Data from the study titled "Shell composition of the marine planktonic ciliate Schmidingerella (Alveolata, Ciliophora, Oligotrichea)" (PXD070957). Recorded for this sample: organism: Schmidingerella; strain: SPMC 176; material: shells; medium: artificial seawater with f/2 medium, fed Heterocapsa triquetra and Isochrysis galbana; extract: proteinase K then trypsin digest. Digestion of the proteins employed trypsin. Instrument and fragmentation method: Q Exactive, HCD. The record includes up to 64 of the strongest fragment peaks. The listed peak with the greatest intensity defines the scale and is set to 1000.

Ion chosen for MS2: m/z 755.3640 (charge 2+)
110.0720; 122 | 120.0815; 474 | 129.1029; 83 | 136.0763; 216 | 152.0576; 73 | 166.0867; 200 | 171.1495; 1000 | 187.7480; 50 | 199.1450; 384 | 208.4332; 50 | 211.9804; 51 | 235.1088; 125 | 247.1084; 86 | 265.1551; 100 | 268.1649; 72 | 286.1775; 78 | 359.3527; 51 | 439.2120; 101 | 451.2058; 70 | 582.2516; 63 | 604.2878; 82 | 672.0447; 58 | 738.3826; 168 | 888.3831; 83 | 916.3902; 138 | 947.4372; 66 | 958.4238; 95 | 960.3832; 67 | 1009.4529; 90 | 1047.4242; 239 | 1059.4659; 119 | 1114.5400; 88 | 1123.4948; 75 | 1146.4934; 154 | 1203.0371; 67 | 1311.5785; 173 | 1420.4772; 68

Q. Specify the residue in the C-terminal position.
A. F, phenylalanine.

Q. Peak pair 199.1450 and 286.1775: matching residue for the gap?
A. They sit 87.0325 apart, and that matches serine (S) (residue mass 87.0320).

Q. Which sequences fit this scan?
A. VVSTNYNQHAMVF, 99%

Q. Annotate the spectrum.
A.
a2	171.1495
F immonium	120.0815
b2	199.1450
Y immonium	136.0763
y1	166.0867
y11	1311.5785
H immonium	110.0720
internal HAMV	439.2120
y2	265.1551
y8	1009.4529
b10	1114.5400
y5	604.2878
b3	286.1775
y9	1123.4948
b3-H2O	268.1649
internal NQHA	451.2058

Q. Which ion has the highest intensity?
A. m/z 171.1495 is a2: the first 2 residues (VV), charge 1+, minus CO.

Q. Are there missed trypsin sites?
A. Missed cleavages: none.

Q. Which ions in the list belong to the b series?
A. b2, b3 and b10.